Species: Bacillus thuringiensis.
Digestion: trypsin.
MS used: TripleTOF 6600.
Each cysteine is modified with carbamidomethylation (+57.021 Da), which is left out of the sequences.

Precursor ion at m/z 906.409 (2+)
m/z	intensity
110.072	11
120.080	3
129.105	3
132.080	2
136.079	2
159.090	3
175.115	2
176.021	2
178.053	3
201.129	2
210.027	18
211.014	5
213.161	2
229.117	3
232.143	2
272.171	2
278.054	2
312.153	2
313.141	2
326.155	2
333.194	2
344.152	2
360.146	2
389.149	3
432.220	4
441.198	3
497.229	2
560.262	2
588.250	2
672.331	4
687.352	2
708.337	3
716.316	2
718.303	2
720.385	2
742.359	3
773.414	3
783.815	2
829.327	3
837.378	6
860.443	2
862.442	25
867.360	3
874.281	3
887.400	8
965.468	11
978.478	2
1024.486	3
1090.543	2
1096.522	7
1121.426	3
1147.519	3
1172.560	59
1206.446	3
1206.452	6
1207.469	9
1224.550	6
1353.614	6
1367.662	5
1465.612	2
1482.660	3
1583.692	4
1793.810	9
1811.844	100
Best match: DLTEEQMKEFEAEGR
Confidence: 0.99
Other candidates: -
Mods: none | Calculated mass: 1810.8043 Da | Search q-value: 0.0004 | Neutral mass: 1810.803 Da | Stretches of unproven order: D1-L2, F10-E11, A12-E13, G14-R15
Ion assignments:
110.072	11	?
120.080	3	immonium F
129.105	3	?
132.080	2	?
136.079	2	?
159.090	3	?
175.115	2	?
176.021	2	?
178.053	3	?
201.129	2	?
210.027	18	?
211.014	5	?
213.161	2	?
229.117	3	b2
232.143	2	y2
272.171	2	?
278.054	2	?
312.153	2	b3-H2O
313.141	2	?
326.155	2	?
333.194	2	?
344.152	2	y3-NH3
360.146	2	?
389.149	3	?
432.220	4	y4
441.198	3	b4-H2O
497.229	2	?
560.262	2	?
588.250	2	b5
672.331	4	?
687.352	2	?
708.337	3	y6
716.316	2	b6
718.303	2	?
720.385	2	?
742.359	3	?
773.414	3	?
783.815	2	?
829.327	3	b7-H2O
837.378	6	y7
860.443	2	?
862.442	25	?
867.360	3	?
874.281	3	?
887.400	8	?
965.468	11	y8
978.478	2	?
1024.486	3	?
1090.543	2	?
1096.522	7	y9
1121.426	3	?
1147.519	3	?
1172.560	59	?
1206.446	3	?
1206.452	6	?
1207.469	9	?
1224.550	6	y10
1353.614	6	y11
1367.662	5	?
1465.612	2	y12-NH3
1482.660	3	y12
1583.692	4	y13
1793.810	9	?
1811.844	100	?